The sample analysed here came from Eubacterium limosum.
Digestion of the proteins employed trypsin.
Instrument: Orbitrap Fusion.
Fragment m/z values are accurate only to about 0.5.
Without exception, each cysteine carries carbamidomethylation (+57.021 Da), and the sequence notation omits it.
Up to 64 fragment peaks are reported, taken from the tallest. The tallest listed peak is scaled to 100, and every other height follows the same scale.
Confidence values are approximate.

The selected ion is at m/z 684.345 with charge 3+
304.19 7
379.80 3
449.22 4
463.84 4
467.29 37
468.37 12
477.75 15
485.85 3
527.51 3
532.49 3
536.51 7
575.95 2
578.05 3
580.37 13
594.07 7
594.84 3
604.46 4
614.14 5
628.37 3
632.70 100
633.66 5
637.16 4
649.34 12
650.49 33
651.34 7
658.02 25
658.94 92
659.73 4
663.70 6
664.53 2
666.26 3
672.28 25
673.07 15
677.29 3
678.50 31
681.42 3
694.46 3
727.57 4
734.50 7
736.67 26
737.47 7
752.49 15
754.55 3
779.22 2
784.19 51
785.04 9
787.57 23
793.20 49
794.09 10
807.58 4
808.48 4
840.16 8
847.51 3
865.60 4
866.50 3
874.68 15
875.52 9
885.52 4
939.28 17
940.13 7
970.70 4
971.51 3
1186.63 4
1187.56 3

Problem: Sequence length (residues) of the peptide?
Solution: Its length is 17 residues.

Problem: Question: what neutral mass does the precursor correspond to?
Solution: The m/z less the proton mass (1.00728), all multiplied by 3, is 2050.013 Da.

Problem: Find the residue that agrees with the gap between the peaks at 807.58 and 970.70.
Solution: The observed gap, 163.12, agrees with the residue mass of tyrosine (Y), 163.06.

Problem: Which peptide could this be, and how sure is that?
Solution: RGYPGYLYTDLATLYER (0.99)

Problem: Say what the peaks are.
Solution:
* 304.19 = y2
* 449.22 = y3-18
* 467.29 = y3
* 468.37 = y3+i
* 485.85 = b8^2
* 536.51 = b9^2
* 580.37 = y4
* 594.07 = b10^2
* 650.49 = b11^2
* 678.50 = parent-18^3
* 681.42 = y5
* 694.46 = b6
* 734.50 = y6-18
* 736.67 = b13^2
* 752.49 = y6
* 784.19 = b14-18^2
* 793.20 = b14^2
* 807.58 = b7
* 847.51 = y7-18
* 874.68 = b15^2
* 939.28 = b16^2 or y16-18^2
* 970.70 = b8
* 1186.63 = b10
* 1187.56 = b10+i

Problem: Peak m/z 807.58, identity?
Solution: Peak m/z 807.58 -> b7: the first 7 residues (RGYPGYL), charge 1+.

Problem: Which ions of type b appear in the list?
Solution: b6, b7, b8, b9, b10, b11, b13, b14 and b15.